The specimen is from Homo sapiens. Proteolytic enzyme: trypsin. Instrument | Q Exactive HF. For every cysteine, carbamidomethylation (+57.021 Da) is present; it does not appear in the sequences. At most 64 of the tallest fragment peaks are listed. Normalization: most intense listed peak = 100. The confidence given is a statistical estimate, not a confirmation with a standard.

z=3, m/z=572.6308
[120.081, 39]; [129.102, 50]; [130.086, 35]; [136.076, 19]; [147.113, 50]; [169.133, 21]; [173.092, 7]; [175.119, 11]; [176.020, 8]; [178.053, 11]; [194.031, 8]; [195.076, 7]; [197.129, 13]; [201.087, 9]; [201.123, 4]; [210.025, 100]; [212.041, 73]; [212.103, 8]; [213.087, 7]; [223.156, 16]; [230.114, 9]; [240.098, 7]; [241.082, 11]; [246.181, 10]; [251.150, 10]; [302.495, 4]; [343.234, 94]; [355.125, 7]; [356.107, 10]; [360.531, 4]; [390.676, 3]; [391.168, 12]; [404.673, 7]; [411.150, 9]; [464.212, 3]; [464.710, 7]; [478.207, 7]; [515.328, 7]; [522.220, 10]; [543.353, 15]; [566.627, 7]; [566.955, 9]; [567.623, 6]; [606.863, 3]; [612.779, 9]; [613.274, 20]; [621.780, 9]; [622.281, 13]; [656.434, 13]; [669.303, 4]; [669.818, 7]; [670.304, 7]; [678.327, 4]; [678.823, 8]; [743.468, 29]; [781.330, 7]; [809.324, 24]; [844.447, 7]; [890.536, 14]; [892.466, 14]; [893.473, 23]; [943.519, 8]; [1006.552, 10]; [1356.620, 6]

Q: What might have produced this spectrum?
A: QEDMKGHFSISIPVK
Match probability: 0.99

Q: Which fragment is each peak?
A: 147.113 [y1]; 246.181 [y2]; 343.234 [y3]; 543.353 [y5]; 656.434 [y6]; 743.468 [y7]; 890.536 [y8]; 606.863 [y11^2]; 129.102 [y1-H2O]; 130.086 [y1-NH3]; 240.098 [b2-H2O]; 241.082 [b2-NH3]; 355.125 [b3-H2O]; 356.107 [b3-NH3]; 809.324 [b7-NH3]; 404.673 [b7-H2O^2]; 478.207 [b8-H2O^2]; 522.220 [b9-NH3^2]; 621.780 [b11-H2O^2]; 622.281 [b11-NH3^2]; 1356.620 [b12-NH3]; 678.327 [b12-H2O^2]; 678.823 [b12-NH3^2]; 230.114 [a2]; 566.627 [p-H2O^3]; 566.955 [p-NH3^3]; 169.133 [PV-CO internal]; 197.129 [PV internal]; 201.123 [SI internal]; 120.081 [F immonium]

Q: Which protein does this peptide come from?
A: Alpha-2-macroglobulin (A2M, P01023), residues 517 to 531.

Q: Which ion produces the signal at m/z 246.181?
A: The annotation at m/z 246.181 is y2, which stands for the last 2 residues (VK), charge 1+.